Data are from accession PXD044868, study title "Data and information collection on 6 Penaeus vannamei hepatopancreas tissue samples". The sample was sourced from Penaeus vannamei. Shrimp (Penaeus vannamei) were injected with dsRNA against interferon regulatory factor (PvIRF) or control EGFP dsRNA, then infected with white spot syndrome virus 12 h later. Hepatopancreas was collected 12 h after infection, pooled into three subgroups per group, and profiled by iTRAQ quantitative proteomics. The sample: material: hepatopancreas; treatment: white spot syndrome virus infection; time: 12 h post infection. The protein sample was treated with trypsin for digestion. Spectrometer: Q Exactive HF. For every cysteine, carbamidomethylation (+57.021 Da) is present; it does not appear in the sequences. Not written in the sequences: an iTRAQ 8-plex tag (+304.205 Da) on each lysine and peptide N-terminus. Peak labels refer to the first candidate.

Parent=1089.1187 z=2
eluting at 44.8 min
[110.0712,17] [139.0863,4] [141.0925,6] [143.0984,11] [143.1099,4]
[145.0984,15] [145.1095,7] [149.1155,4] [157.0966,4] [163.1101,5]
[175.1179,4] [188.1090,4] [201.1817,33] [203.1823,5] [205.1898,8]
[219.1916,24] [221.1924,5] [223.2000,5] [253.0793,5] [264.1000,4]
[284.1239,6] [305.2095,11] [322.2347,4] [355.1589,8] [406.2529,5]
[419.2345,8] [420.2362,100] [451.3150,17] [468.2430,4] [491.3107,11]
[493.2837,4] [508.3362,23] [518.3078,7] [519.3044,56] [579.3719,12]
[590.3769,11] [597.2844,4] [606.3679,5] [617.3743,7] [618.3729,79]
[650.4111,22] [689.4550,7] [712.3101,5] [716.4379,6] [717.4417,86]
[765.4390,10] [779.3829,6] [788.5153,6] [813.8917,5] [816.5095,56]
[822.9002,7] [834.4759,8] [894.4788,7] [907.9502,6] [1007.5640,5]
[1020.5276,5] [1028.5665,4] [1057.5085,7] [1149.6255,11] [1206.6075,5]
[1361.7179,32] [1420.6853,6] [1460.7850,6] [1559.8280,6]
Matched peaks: 451.3150 = y1 +K, 508.3362 = y2 +G, 579.3719 = y3 +A, 650.4111 = y4 +A, 765.4390 = y5 +D, 894.4788 = y6 +E, 1007.5640 = y7 +L, 1149.6255 = y9 +AA, 1361.7179 = y11 +PD, 1460.7850 = y12 +V, 420.2362 = b1 +D, 519.3044 = b2 +V, 618.3729 = b3 +V, 717.4417 = b4 +V, 816.5095 = b5 +V, 491.3107 = a2, 590.3769 = a3, 788.5153 = a5, 284.1239 = int PDA, 355.1589 = int PDAA, 468.2430 = int PDAAL, 597.2844 = int PDAALE, 305.2095 = cleaved tag
Putative peptide: DVVVVPDAALEDAAGK [0.99]
PTMs: only the fixed ones | Elemental formula: C82[13C]14H161N23[15N]2O31 | Mass error: +1.3 ppm | Bonds covered: 13 of 15 | Precursor neutral mass: 2176.223 Da | Order not shown by the fragments: P6-D7